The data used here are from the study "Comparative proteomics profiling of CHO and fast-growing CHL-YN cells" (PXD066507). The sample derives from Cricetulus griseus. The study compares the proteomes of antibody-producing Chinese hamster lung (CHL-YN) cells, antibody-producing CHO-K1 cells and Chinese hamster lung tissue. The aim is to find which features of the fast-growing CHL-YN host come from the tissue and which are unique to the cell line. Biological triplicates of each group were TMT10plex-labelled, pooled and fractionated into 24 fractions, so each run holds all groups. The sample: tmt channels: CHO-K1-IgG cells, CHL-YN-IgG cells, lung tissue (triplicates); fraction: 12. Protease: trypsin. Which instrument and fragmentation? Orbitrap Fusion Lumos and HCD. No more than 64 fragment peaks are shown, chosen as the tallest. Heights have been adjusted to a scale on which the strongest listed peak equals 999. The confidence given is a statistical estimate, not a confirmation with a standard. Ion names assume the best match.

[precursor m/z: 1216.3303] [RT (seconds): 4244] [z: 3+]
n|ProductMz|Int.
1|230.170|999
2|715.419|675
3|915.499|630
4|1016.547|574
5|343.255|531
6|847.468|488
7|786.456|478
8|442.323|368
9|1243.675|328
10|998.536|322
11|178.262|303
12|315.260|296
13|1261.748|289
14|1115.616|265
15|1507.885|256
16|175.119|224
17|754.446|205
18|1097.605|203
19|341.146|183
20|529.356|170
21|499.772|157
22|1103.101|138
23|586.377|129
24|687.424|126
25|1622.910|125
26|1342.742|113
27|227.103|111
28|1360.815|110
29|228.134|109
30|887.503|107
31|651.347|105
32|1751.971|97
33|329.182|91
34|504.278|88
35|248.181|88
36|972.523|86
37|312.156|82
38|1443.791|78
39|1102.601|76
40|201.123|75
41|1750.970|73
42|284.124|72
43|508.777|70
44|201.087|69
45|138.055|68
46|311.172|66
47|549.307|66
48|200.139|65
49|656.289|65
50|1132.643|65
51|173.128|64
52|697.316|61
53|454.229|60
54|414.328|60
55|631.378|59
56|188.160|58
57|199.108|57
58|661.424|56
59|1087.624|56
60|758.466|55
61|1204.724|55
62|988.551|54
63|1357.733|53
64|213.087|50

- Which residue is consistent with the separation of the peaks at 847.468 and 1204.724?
  Peak-to-peak difference 357.256; matches lysine (K) with a TMT 6/10/11-plex tag, residue mass 357.258.

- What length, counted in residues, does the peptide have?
  Residue count: 29.

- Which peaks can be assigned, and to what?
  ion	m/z
y1	175.119
y4	504.278
y5	651.347
y7	847.468
y8	1204.724
y9	1261.748
y9(2+)	631.378
y10	1360.815
y11	1507.885
y11(2+)	754.446
y12	1622.910
y13	1750.970
y17(2+)	1102.601
b1	343.255
b2	442.323
b3	529.356
b4	586.377
b5	715.419
b6	786.456
b7	915.499
b8	1016.547
b9	1115.616
b10	1243.675
b11	1342.742
b12	1443.791
y22-H2O(2+)	1357.733
b8-H2O	998.536
b9-H2O	1097.605
a1	315.260
a2	414.328
a5	687.424
a6	758.466
a7	887.503
a8	988.551
a9	1087.624
int. TV-CO	173.128
int. TP	199.108
int. VQ-CO	200.139
int. EA	201.087
int. TV	201.123
int. PE	227.103
int. VQ	228.134
int. TVQ-H2O	311.172
int. TVQ	329.182
int. PEN	341.146
int. PENL	454.229
int. FVGK[TMT6plex]	661.424
int. PENLQD	697.316
intact tag	230.170
y17(2+) iso1	1103.101
y13 iso1	1751.971

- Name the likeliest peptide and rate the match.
  [TMT6plex]-IVSGEAETVQVTPENLQDFVGK[TMT6plex]PVFTVER
Match probability: 0.99

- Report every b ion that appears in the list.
  b1, b2, b3, b4, b5, b6, b7, b8, b9, b10, b11 and b12.

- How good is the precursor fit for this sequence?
  Calculated m/z 1216.3293 implies an error of +0.8 ppm.

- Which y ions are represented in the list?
  y1, y4, y5, y7, y8, y9, y10, y11, y12, y13 and y17.

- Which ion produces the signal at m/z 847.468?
  For m/z 847.468, the assignment is y7: the last 7 residues (PVFTVER), charge 1+.